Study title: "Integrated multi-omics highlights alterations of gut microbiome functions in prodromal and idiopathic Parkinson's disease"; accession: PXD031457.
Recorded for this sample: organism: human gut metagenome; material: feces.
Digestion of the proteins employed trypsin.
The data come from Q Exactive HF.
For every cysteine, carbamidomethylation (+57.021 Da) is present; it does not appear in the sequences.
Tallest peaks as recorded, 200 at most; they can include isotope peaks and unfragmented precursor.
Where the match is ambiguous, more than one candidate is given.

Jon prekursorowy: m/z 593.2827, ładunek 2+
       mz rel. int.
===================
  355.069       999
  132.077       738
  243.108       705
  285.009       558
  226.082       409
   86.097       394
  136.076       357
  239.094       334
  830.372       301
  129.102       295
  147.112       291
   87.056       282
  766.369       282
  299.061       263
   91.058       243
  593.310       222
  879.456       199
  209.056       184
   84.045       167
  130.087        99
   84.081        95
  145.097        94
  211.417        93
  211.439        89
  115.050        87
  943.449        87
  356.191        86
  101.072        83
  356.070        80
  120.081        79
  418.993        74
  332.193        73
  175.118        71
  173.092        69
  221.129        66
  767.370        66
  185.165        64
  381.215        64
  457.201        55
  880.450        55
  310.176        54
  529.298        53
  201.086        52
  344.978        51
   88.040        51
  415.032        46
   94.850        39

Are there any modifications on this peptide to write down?
Yes. To report: oxidation on M8.

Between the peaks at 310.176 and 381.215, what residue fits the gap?
The match is alanine (A): gap 71.039, residue mass 71.037.

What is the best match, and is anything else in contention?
{"NQIGSSAM(+15.99)AYK": "99%"}

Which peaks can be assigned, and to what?
84.045: imm Q-NH3, 84.081: imm K-NH3, 86.097: imm L/I, 87.056: a1, 101.072: imm Q, 129.102: y1-H2O, 130.087: y1-NH3, 136.076: imm Y, 147.112: y1, 226.082: b2-NH3, 243.108: b2, 310.176: y2, 356.191: b3, 381.215: y3, 766.369: y8-CH4SO, 767.370: y8-CH4SO isotope, 830.372: y8, 879.456: y9-CH4SO, 880.450: y9-CH4SO isotope, 943.449: y9

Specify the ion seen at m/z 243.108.
m/z 243.108 corresponds to b2, i.e. the first 2 residues (NQ), charge 1+.

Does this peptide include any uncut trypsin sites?
It has none.